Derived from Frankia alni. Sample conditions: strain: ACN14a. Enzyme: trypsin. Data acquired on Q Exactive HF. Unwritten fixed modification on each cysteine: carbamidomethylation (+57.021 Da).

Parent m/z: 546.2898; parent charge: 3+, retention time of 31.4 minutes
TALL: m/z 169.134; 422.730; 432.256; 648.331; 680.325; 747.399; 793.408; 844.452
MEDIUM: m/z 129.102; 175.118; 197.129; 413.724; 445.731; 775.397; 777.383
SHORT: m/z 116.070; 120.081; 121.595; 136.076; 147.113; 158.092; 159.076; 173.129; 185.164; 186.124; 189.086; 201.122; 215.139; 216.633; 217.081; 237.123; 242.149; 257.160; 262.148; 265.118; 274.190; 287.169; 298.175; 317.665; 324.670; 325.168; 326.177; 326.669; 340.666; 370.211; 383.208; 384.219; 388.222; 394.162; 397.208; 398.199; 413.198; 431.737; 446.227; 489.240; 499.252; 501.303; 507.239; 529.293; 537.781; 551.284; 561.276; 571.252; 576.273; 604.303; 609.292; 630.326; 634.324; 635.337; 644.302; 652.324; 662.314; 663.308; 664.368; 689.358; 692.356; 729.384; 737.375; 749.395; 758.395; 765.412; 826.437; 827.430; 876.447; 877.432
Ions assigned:
175.118  y_1
274.190  y_2
432.256  y_4
216.633  y_4^2
648.331  y_6
324.670  y_6^2
747.399  y_7
844.452  y_8
422.730  y_8^2
159.076  b_2
287.169  b_3
388.222  b_4
551.284  b_5
680.325  b_6
340.666  b_6^2
793.408  b_7
397.208  b_7^2
445.731  b_8^2
158.092  y_1-17
257.160  y_2-17
630.326  y_6-18
729.384  y_7-18
826.437  y_8-18
827.430  y_8-17
413.724  y_8-18^2
370.211  b_4-18
662.314  b_6-18
775.397  b_7-18
765.412  a_7
169.134  int. PV-28
173.129  int. VT-28
186.124  int. GK
189.086  int. TD-28
197.129  int. PV
201.122  int. VT
217.081  int. TD
237.123  int. TY-28
265.118  int. TY
298.175  int. PVT
394.162  int. TYE
136.076  imm(Y)
Match: TGKTYEIPVTDGTVR
Confidence: secure
Mods: none
Elemental formula: C71H117N19O25
Calculated mass: 1635.8468 Da
Intensity explained: 85%
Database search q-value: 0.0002
Source protein: Citrate synthase (gltA, Q0RUE9)
Protein's organism: Frankia alni